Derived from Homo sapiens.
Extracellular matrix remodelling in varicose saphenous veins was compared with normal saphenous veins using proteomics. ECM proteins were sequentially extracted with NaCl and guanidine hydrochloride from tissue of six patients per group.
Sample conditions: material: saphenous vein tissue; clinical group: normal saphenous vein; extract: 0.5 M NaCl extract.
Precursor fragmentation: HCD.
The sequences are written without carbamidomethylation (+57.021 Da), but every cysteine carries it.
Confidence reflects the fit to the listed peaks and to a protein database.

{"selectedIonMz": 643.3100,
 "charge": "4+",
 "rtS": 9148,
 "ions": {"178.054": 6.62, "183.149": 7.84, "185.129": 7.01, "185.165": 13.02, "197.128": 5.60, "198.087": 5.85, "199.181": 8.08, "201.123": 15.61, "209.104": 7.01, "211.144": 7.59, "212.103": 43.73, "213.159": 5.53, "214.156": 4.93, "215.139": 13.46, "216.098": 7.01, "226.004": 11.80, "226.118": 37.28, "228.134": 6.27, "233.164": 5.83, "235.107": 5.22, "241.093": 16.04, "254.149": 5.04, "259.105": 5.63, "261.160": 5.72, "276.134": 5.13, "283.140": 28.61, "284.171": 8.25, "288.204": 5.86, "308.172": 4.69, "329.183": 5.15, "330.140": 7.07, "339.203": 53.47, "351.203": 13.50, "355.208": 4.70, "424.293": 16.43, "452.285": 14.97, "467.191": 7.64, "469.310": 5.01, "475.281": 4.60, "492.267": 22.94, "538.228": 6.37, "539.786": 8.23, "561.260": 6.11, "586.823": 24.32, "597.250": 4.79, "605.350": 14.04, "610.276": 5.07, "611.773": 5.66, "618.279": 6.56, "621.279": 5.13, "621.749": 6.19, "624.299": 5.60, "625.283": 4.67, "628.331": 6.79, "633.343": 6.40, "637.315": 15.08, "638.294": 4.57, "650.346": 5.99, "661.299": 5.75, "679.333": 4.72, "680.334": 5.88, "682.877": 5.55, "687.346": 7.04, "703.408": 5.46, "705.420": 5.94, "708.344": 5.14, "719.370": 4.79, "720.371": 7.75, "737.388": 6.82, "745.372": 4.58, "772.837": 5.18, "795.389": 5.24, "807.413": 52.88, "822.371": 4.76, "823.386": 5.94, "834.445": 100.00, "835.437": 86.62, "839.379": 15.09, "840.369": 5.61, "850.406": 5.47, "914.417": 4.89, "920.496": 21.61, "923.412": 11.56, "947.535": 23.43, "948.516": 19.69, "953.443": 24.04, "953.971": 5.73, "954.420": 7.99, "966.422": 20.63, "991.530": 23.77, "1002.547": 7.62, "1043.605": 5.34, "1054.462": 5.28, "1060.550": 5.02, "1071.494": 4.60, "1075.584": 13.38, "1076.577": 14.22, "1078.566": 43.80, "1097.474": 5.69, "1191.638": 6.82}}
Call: [Carbamyl]-TNAVAHVDDMPNALSALSDLHAHK, probability 0.90
Mods: carbamylation on the N-terminus
Molecular formula: C108H172N34O37S
Calculated mass: 2569.2343 Da
Precursor mass error: -9.1 ppm
Bonds covered: 15 of 23
Protein: Hemoglobin subunit alpha (HBA1, P69905)
Residues: 68-91
Observed mass: 2569.211 Da
Ion assignments: 241.09 = b2-H2O; 259.11 = b2; 283.14 = internal-PNA; 284.17 = y2; 308.17 = internal-VAH; 330.14 = b3; 355.21 = y3; 467.19 = internal-HVDD; 492.27 = y4; 539.79 = y10^2; 605.35 = y5; 637.32 = b6; 720.37 = y6; 737.39 = y14^2; 807.41 = y7; 920.50 = y8; 966.42 = b9; 991.53 = y9; 1060.55 = y10-H2O; 1078.57 = y10; 1097.47 = b10; 1191.64 = y11